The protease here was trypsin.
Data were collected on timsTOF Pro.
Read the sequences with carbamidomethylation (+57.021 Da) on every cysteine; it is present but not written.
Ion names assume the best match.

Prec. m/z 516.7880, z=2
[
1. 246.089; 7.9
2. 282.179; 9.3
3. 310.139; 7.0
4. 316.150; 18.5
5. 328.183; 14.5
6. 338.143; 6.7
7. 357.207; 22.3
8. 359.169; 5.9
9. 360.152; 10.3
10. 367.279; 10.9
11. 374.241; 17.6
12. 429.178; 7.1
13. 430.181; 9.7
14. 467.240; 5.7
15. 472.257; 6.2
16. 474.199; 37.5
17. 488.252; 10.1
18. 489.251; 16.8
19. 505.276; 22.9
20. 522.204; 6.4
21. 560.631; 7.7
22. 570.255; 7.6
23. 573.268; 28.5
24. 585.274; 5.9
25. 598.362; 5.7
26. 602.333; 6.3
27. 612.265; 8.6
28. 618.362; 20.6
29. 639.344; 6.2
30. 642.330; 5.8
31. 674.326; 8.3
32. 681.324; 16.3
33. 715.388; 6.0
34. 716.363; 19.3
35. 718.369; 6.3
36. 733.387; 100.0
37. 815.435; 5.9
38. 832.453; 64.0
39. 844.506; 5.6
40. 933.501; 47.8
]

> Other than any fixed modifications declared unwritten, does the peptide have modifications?
Negative.

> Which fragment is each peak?
  374.241 y3 +NLK
  505.276 y4 +M
  618.362 y5 +L
  733.387 y6 +D
  832.453 y7 +V
  933.501 y8 +T
  357.207 y3-NH3
  488.252 y4-NH3
  716.363 y6-NH3
  815.435 y7-NH3
  282.179 b3-H2O
  246.089 int. MN
  316.150 int. TVD
  328.183 int. VDL
  359.169 int. LMN
  472.257 int. LMNL
  474.199 int. DLMN

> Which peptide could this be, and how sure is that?
VTVDLMNLK
Reliability: 99%
Alternative assignments: none

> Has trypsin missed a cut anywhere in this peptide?
There are none.